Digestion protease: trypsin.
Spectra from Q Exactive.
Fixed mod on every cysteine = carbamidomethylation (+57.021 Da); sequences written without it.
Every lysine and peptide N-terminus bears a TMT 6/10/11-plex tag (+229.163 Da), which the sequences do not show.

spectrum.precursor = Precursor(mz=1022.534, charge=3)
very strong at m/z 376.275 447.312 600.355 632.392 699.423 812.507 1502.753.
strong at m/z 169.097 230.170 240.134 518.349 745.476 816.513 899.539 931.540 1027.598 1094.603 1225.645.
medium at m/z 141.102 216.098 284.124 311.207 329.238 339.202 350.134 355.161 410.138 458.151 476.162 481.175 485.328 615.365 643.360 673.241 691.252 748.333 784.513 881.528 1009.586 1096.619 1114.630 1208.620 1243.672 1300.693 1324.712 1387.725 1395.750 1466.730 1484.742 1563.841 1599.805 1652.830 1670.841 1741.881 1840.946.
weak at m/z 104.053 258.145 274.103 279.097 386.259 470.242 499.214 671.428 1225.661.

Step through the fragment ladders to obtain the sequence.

The precursor appears at m/z 1022.534 with charge 3+; its neutral mass is 3064.580 Da.

y series, read from the C-terminus, starting from water plus a proton (19.018):
y1 376.275: +357.257 = K(+229.16)
y2 447.312: +71.037 = A
y3 518.349: +71.037 = A
y4 632.392: +114.043 = N
y5 745.476: +113.084 = L/I
y6 816.513: +71.037 = A
y7 931.540: +115.027 = D
y8 1094.603: +163.063 = Y
y9 1225.645: +131.042 = M
y10 1324.712: +99.067 = V
y11 1395.750: +71.038 = A
y13 1563.841: +168.091 = a gap that could be A + P
MH+ - last y ion: 1501.75 = an unresolved gap

b series, reading in from the N-terminus, initial value a proton (1.007):
b1 329.238: +328.231 = V with the terminal +229.16
b2 386.259: +57.021 = G
b3 485.328: +99.069 = V
b4 600.355: +115.027 = D
b5 699.423: +99.068 = V
b6 812.507: +113.084 = L/I
b7 899.539: +87.032 = S
b8 1027.598: +128.059 = Q
b9 1114.630: +87.032 = S
b10 1243.672: +129.042 = E
b11 1300.693: +57.021 = G
b12 1387.725: +87.032 = S
b13 1502.753: +115.028 = D
b14 1599.805: +97.052 = P
b15 1670.841: +71.036 = A
b16 1741.881: +71.040 = A
b17 1840.946: +99.065 = V

So the match is VGVDVISQSEGSDPAAVMYDAINAAK, and its mass works out to 3064.579 Da. Note that the steps do not separate L from I.

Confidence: 99%
Interpreted peaks: 104.05 imm M; 141.10 int(PA-CO); 169.10 int(PA); 216.10 int(SQ); 230.17 tag ion; 240.13 int(PAA); 274.10 int(SEG); 279.10 int(YD); 284.12 int(DPA); 329.24 b1; 339.20 int(PAAV); 350.13 int(YDA); 355.16 int(DPAA); 376.28 y1; 386.26 b2; 410.14 int(MYD); 447.31 y2; 470.24 int(PAAVM); 481.18 int(MYDA); 485.33 b3; 518.35 y3; 600.36 b4; 615.37 y4-NH3; 632.39 y4; 671.43 a5; 699.42 b5; 745.48 y5; 784.51 a6; 812.51 b6; 816.51 y6; 881.53 b7-H2O; 899.54 b7; 931.54 y7; 1009.59 b8-H2O; 1027.60 b8; 1094.60 y8; 1096.62 b9-H2O; 1114.63 b9; 1208.62 y9-NH3; 1225.65 y9; 1225.66 b10-H2O; 1243.67 b10; 1300.69 b11; 1324.71 y10; 1387.73 b12; 1395.75 y11; 1484.74 b13-H2O; 1502.75 b13; 1563.84 y13; 1599.81 b14; 1652.83 b15-H2O; 1670.84 b15; 1741.88 b16; 1840.95 b17